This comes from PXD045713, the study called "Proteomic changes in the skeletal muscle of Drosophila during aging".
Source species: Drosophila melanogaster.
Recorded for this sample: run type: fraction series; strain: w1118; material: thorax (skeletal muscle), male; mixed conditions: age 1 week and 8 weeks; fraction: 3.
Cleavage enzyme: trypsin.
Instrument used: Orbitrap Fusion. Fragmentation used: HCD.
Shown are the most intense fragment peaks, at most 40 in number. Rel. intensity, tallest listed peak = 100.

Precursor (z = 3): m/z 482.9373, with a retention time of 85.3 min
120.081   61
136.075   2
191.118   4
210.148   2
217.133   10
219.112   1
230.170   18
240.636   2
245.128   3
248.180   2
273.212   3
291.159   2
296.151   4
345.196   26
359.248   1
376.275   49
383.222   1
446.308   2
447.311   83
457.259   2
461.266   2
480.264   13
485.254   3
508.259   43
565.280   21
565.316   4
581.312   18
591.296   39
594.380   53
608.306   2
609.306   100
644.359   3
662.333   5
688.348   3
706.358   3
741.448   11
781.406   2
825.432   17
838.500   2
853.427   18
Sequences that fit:
1) (tmt)-DYTPFFAK(tmt), 99%
Formula: C65[13C]8H105N11[15N]2O17
Theoretical neutral mass: 1445.7960 Da
Error: -4.1 ppm
Explained intensity: 90%
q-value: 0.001
Precursor neutral mass: 1445.790 Da
Residues the ladder does not order: none
Identified fragments: 609.31 b_3 | 447.31 y_2 | 120.08 Imm-F | 594.38 y_3 | 376.28 y_1 | 508.26 b_2 | 591.30 b_3-H2O | 345.20 b_1 | 581.31 a_3 | 853.43 b_5 | 230.17 whole tag | 825.43 a_5 | 480.26 a_2 | 741.45 y_4 | 217.13 int PF-CO | 191.12 int FA-CO | 706.36 b_4 | 245.13 int PF | 688.35 b_4-H2O | 136.08 Imm-Y | 838.50 y_5 | 219.11 int FA | 359.25 y_1-NH3